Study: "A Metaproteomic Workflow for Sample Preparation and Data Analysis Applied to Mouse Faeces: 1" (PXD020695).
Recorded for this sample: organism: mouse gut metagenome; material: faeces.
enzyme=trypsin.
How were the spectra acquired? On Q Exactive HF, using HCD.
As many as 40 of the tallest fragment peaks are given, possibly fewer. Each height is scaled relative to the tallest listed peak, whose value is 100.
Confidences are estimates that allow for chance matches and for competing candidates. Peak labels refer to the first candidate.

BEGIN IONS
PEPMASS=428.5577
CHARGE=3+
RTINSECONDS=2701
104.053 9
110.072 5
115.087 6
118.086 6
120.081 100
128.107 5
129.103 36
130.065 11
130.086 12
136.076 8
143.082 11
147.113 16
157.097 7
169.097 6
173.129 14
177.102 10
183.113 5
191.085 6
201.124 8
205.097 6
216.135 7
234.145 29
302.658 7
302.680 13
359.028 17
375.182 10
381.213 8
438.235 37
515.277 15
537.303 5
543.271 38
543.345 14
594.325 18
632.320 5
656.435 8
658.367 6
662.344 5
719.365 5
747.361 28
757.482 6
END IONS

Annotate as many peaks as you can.
147.113 is y1 +K, 234.145 is y2 +S, 381.213 is y3 +F, 438.235 is y4 +G, 537.303 is y5 +V, 594.325 is y6 +G, 375.182 is b3 +SMR, 543.271 is b5 +PA, 747.361 is b7 +FG, 129.103 is y1-H2O, 130.086 is y1-NH3, 216.135 is y2-H2O, 191.085 is a2, 515.277 is a5, 719.365 is a7, 157.097 is internal-GV, 169.097 is internal-PA, 177.102 is internal-FG-CO, 205.097 is internal-FG, 104.053 is immonium M, 120.081 is immonium F

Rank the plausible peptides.
SMRPAFGVGFSK, probability 99%

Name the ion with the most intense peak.
mz=120.081; ion=immonium F; description=the immonium ion of phenylalanine

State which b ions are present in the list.
b3, b5 and b7.